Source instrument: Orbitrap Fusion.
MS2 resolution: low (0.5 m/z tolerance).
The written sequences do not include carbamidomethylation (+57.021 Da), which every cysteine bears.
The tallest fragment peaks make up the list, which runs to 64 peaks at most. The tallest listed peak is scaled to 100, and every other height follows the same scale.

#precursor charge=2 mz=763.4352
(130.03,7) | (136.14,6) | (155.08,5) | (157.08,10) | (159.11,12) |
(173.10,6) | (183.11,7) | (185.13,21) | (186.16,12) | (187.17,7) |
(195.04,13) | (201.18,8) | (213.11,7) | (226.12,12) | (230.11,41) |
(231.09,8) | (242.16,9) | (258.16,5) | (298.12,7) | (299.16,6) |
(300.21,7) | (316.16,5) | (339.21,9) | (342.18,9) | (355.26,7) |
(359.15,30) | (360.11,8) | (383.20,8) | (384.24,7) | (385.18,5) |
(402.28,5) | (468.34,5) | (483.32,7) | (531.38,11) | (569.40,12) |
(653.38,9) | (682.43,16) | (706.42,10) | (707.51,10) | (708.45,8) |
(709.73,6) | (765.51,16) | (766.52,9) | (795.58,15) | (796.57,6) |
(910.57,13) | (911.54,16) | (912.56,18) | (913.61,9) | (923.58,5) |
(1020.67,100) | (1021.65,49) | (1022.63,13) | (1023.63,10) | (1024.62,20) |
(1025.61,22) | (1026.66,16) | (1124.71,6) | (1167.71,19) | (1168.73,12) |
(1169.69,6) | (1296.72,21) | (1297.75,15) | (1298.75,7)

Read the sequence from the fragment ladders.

The precursor at m/z 763.4352 with charge 2+ has a neutral mass of 1524.856 Da.

y series, C-terminal residue first, counted from water plus a proton (19.018):
y(n) 185.13: +166.11 = unidentified residues
y(n) 242.16: +57.03 = G
y(n) 355.26: +113.10 = L/I
y(n) 468.34: +113.08 = L/I
y(n) 569.40: +101.06 = T
y(n) 682.43: +113.03 = L/I
y(n) 795.58: +113.15 = L/I
y(n) 923.58: +128.00 = K/Q
y(n) 1020.67: +97.09 = P
y(n) 1167.71: +147.04 = F
y(n) 1296.72: +129.01 = E
Last y ion to MH+: 229.14 = perhaps D + N, or K/Q + T (order unknown)

b-ion series, N-terminus onward, starting at 1.007 (a proton):
b2 230.11: +229.10 = perhaps D + N, or K/Q + T (order unknown)
b3 359.15: +129.04 = E

So far the sequence reads {229.10}EFP(K/Q)LLTLLG{166.11}, with masses in place of the unread parts. Any L could be I.

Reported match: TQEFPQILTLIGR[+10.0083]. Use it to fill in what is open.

Gap 229.10 -> TQ (229.106)
Gap 166.11 -> R[+10.0083] (166.109)
Total: 1524.854 Da calculated, 1524.856 Da from the precursor.

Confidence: 0.99
Peaks accounted for:
185.13 → y1
242.16 → y2
355.26 → y3
468.34 → y4
569.40 → y5
682.43 → y6
795.58 → y7
923.58 → y8
1020.67 → y9
1167.71 → y10
1296.72 → y11
230.11 → b2
359.15 → b3
213.11 → b2-NH3
342.18 → b3-NH3
360.11 → b3 iso1
796.57 → y7 iso1
1021.65 → y9 iso1
1168.73 → y10 iso1
1297.75 → y11 iso1